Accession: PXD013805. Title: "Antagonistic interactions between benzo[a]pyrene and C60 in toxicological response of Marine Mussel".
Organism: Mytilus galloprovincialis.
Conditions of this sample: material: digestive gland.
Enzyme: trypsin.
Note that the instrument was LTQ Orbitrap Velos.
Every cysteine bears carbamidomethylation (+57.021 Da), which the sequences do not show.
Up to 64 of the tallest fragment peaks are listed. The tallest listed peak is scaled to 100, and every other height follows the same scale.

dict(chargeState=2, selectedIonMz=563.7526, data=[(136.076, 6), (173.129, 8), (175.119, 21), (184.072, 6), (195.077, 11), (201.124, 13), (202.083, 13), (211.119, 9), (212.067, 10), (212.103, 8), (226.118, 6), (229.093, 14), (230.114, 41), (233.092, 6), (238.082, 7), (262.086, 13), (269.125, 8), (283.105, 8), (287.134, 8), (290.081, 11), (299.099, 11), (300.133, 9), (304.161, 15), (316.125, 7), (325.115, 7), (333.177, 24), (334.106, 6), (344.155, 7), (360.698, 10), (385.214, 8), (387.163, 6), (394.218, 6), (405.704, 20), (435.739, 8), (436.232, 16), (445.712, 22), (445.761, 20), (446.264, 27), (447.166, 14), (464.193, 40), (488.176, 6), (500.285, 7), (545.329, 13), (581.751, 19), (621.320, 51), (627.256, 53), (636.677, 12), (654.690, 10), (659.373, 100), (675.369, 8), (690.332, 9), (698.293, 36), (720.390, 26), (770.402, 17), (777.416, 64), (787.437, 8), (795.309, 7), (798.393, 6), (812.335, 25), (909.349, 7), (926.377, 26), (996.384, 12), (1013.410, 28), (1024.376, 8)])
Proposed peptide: LSNNAYCER (prob. 99%)
Mods: only the fixed ones
Chemical formula: C45H71N15O17S
Monoisotopic mass: 1125.4873 Da
Mass error: +3.0 ppm
Share of listed intensity explained: 32%
Bond coverage: 8 of 8
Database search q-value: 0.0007
From protein: NADH dehydrogenase [ubiquinone] 1 alpha subcomplex subunit 7 (MGAL_10B058438, A0A8B6FLR3)
Protein positions: 82-90
Species: Mytilus galloprovincialis
Residues whose order the peaks leave open: none
Fragment ions: 175.119 y1, 304.161 y2, 464.193 y3, 627.256 y4, 698.293 y5, 812.335 y6, 926.377 y7, 1013.410 y8, 201.124 b2, 287.134 y2-NH3, 447.166 y3-NH3, 795.309 y6-NH3, 909.349 y7-NH3, 996.384 y8-NH3, 173.129 a2, 300.133 int(NNA), 316.125 int(SNN), 387.163 int(SNNA), 136.076 imm(Y)